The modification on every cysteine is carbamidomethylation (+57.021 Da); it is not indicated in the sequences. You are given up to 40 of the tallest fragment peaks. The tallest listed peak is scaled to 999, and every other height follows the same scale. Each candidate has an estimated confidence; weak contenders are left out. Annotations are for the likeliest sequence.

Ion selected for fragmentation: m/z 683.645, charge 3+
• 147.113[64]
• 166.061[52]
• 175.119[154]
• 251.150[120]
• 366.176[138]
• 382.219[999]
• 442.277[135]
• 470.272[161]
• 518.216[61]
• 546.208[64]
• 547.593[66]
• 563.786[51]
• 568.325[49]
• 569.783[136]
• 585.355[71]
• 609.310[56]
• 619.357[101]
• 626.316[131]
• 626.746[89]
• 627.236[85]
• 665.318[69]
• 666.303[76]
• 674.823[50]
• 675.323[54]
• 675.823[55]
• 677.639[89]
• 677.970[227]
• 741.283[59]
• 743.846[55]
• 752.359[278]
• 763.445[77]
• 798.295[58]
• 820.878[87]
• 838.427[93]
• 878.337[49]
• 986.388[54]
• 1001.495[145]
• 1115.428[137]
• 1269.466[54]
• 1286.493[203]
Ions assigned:
y6++ 382.22
y12++ 752.36
prec-NH3+++ 677.97
b10 1286.49
y4 470.27
y1 175.12
internal LDH 366.18
y10++ 626.32
prec-H2O+++ 677.64
y13+++ 547.59
b4 546.21
a4 518.22
b6 798.30
y11-NH3++ isotope 675.82
y12-NH3++ 743.85
y11-NH3++ 675.32
y11-H2O++ 674.82
Candidates, best first:
  CTFHHDMELDHRPPTR - 0.90
Formula: C86H129N29O26S2 | Calculated monoisotopic mass: 2047.9105 Da | Cleavages seen: 6 of 15 | From protein: GTP cyclohydrolase 1 (100121765, A0A7M7TD10) | Organism: Nasonia vitripennis | Measured neutral mass: 2047.913 Da | Order not shown by the fragments: C1-F3, H5-D6, M7-D10, H11-R12, P13-T15

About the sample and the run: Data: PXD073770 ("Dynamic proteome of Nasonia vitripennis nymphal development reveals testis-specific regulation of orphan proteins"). This one is from Nasonia vitripennis. Peptides were produced with trypsin as the protease. Run on Q Exactive HF.